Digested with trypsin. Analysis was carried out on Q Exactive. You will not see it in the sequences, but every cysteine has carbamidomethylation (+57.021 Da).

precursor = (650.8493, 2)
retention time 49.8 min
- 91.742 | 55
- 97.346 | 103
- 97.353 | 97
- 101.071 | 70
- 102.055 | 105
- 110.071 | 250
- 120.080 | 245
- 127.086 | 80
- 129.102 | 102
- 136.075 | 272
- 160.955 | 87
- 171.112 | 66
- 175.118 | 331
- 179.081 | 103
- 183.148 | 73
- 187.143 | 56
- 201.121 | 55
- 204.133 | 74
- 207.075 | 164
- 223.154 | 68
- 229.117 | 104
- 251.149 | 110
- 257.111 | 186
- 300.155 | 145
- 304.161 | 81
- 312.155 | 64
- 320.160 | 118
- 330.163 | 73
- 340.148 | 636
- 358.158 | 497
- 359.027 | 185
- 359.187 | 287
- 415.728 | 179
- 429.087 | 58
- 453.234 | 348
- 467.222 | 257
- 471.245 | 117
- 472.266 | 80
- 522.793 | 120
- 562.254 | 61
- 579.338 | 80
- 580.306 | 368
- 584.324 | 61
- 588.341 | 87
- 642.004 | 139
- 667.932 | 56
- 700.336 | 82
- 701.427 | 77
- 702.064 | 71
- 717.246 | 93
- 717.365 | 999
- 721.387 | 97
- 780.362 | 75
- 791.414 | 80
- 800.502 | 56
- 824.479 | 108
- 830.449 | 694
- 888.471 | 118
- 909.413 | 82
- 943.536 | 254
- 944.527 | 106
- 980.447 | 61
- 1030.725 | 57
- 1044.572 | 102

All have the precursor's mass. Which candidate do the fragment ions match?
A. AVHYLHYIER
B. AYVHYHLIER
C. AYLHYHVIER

AVHYLHYIER (A). The b and y ions that match come to 8 for A, 4 for B and 2 for C.

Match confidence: probable
Fragment matches: 717.37 -> y5, 830.45 -> y6, 580.31 -> y4, 175.12 -> y1, 359.19 -> y5++, 136.08 -> immonium Y, 110.07 -> immonium H, 415.73 -> y6++, 102.06 -> immonium E, 700.34 -> y5-NH3, 304.16 -> y2, 171.11 -> b2